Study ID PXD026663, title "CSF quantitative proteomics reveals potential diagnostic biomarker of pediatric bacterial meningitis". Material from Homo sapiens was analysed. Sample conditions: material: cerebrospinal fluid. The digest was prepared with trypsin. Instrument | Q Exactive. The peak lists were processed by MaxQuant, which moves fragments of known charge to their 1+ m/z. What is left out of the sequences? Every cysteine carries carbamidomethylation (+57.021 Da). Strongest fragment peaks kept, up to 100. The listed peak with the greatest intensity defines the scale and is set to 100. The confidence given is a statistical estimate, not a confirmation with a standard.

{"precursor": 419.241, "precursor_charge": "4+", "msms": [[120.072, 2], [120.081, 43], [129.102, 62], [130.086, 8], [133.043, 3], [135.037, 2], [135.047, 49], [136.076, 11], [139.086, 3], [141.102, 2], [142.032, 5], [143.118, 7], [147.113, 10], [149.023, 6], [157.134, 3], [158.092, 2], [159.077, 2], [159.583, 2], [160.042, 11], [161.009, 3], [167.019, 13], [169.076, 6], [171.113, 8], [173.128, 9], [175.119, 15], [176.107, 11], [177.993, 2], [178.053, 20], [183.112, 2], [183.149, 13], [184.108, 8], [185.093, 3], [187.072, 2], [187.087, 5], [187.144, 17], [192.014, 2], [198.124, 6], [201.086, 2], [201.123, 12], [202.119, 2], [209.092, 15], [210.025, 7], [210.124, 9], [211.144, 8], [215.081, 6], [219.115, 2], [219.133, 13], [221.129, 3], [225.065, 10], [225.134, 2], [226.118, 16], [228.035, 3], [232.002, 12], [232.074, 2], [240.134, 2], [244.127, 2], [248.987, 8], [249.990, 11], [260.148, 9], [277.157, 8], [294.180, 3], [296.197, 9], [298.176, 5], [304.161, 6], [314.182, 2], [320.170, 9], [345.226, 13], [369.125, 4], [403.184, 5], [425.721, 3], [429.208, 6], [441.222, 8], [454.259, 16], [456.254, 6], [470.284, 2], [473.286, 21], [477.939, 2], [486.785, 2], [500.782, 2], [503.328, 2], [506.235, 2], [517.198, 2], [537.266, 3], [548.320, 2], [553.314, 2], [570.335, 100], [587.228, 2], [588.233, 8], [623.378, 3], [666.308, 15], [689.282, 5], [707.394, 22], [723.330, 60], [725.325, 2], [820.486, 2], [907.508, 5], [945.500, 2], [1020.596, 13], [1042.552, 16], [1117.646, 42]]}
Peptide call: NKADKPLSIHPQGIR
Estimated confidence: secure, 99%
Other contenders: n/a
Theoretical neutral mass: 1672.9373 Da
Intensity explained: 31%
Protein: Coagulation factor V (F5, P12259)
Location: 104-118
Stretches of unproven order: N1-K2, G13-I14
Fragment ions:
ion	m/z
y1+	175.12
y3+	345.23
y4+	473.29
y5+	570.34
y6+	707.39
y7+	820.49
y8+	907.51
y8++	454.26
y9+	1020.60
y10+	1117.65
y11++	623.38
y13+++	477.94
b3+	314.18
b4+	429.21
y1-NH3+	158.09
y4-NH3+	456.25
y5-NH3+	553.31
y5-NH3++	277.16
b2-H2O+	225.13
b2-NH3+	226.12
internal-PLS	298.18
internal-PLSIH	548.32